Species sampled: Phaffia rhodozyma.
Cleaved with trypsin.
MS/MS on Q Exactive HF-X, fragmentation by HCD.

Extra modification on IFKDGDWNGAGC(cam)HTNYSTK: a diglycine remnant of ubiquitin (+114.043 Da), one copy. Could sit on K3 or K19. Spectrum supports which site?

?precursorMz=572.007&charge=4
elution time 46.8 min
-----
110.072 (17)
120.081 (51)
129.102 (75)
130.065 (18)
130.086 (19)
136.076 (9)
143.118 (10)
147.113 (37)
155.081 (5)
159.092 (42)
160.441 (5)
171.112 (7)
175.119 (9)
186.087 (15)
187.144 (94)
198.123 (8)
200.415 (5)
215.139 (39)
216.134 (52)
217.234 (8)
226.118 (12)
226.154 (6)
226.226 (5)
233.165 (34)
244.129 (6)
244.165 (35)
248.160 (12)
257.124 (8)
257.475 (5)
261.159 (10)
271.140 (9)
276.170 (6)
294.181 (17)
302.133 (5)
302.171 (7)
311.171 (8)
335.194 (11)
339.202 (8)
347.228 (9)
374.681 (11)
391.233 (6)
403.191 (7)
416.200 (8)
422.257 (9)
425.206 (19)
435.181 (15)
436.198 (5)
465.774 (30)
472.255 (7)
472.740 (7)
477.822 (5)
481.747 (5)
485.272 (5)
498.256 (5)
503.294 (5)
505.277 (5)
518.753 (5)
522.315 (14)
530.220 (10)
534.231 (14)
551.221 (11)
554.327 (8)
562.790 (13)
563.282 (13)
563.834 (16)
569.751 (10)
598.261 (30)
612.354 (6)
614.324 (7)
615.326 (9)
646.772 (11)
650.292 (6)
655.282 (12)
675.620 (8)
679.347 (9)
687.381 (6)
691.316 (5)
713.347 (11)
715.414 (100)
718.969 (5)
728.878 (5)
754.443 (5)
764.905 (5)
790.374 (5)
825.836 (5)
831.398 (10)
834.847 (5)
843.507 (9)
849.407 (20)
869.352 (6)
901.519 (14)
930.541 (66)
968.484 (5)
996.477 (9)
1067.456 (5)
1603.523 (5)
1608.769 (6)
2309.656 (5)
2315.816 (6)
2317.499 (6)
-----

Site assignment: K3 (IFK(gg)DGDWNGAGC(cam)HTNYSTK). The signal assigned to y1 at 147.113, y9^2 at 534.231 and y11^2 at 598.261 is compatible with K3 and not with K19.

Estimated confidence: firm
Ion assignments: 110.072 imm. H, 120.081 imm. F, 129.102 y1-18, 130.086 y1-17, 136.076 imm. Y, 147.113 y1, 186.087 int GAG, 233.165 a2, 248.160 y2, 261.159 b2, 335.194 y3, 498.256 y4, 503.294 b3, 530.220 int K(gg)DGD, 534.231 y9^2, 569.751 y10^2, 598.261 y11^2, 646.772 y12-17^2, 655.282 y12^2, 675.620 y17^3, 713.347 y6, 790.374 b6, 825.836 y15-17^2, 1067.456 y9